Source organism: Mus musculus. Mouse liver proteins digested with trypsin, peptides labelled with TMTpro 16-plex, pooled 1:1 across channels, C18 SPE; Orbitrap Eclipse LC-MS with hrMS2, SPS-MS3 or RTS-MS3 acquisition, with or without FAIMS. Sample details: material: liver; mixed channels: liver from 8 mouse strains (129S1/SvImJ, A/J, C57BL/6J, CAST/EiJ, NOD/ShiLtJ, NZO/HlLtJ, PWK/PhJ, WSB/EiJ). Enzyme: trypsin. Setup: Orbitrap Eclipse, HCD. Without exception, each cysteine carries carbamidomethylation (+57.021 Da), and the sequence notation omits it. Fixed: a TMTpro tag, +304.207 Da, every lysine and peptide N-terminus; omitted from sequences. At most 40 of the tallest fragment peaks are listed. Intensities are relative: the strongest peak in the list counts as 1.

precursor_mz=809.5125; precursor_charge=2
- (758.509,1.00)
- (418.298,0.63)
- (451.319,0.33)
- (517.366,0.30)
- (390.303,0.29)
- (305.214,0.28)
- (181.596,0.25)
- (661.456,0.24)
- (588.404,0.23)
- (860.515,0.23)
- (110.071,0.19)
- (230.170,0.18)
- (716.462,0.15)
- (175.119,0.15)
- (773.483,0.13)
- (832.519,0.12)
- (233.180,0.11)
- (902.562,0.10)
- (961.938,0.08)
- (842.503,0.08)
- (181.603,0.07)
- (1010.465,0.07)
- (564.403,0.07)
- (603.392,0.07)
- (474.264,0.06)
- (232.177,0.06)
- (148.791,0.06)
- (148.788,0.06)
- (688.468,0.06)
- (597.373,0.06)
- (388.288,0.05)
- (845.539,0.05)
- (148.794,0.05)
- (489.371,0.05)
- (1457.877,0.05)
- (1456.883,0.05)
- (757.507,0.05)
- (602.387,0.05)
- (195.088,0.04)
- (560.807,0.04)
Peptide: LVAQGSPPLK (high)
Elemental formula: C62[13C]14H130N14[15N]4O19
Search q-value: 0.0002
Organism: Mus musculus
Measured neutral mass: 1617.010 Da
Order taken from the database: none
Peaks accounted for:
* 758.509 = y4
* 418.298 = b1
* 451.319 = y1
* 517.366 = b2
* 390.303 = a1
* 305.214 = tag ion
* 661.456 = y3
* 588.404 = b3
* 860.515 = b6
* 716.462 = b4
* 773.483 = b5
* 832.519 = a6
* 902.562 = y6
* 842.503 = b6-H2O
* 564.403 = y2
* 688.468 = a4
* 845.539 = y5
* 489.371 = a2